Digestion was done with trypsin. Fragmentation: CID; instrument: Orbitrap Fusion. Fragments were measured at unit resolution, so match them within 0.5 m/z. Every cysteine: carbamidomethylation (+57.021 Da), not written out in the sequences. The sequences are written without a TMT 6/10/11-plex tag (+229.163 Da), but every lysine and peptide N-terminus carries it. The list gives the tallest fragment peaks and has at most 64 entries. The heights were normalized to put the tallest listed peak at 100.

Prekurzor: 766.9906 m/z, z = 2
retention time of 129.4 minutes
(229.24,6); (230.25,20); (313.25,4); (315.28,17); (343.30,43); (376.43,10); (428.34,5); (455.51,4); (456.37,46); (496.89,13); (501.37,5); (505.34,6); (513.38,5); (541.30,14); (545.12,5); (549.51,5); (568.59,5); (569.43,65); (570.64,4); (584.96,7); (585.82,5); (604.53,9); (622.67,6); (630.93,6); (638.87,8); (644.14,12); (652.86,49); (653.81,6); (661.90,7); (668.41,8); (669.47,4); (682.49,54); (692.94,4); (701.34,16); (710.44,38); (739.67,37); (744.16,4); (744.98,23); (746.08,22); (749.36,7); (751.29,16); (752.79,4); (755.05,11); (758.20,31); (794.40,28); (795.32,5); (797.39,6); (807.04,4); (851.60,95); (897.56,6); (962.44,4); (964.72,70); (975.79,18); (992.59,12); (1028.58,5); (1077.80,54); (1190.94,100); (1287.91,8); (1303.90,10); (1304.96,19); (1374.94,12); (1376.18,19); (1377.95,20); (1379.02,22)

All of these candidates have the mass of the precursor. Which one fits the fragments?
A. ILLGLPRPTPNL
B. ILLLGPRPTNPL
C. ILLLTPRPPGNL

Option B: ILLLGPRPTNPL.

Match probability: 0.99
Ions assigned:
229.24: y2
541.30: y5
794.40: y7
851.60: y8
964.72: y9
1077.80: y10
456.37: b2
569.43: b3
682.49: b4
739.67: b5
992.59: b7
496.89: b7(2+)
1304.96: b10
975.79: b7-NH3
1287.91: b10-NH3
315.28: a1
428.34: a2
343.30: y3 or b1
1190.94: y11 or b9
758.20: prec-H2O(2+)
795.32: y7 iso1